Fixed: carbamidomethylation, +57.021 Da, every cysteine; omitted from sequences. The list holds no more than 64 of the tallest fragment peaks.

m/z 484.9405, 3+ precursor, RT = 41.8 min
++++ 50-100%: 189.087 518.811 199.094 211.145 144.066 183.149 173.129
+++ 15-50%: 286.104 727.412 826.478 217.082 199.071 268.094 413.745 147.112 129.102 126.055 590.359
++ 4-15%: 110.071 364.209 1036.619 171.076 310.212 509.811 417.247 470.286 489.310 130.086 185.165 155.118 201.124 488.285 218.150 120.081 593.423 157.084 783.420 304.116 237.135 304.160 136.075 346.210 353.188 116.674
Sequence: DTSIPLVHTTVAAK
Posterior probability: 0.99
Other candidates: none
Mods: none
Formula: C64H109N17O21
Theoretical neutral mass: 1451.7984 Da
Precursor mass error: +0.9 ppm
Backbone bonds with an ion: 10 of 13
Residues whose order the peaks leave open: D1-T2, T10-A12
Peak assignments: immonium H (110.071), y1-18 (129.102), y1-17 (130.086), y1 (147.112), int. IP-28 (183.149), a2 (189.087), b2-18 (199.071), y2-17 (201.124), int. IP (211.145), b2 (217.082), y2 (218.150), int. VH (237.135), b3-18 (286.104), b3 (304.116), int. PLV (310.212), y7^2 (364.209), y8^2 (413.745), y9^2 (470.286), y5 (489.310), y10-18^2 (509.811), y10^2 (518.811), y6 (590.359), y7 (727.412), y8 (826.478), y10 (1036.619)

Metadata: Cleavage enzyme: trypsin. The instrument in this experiment was Q Exactive Plus.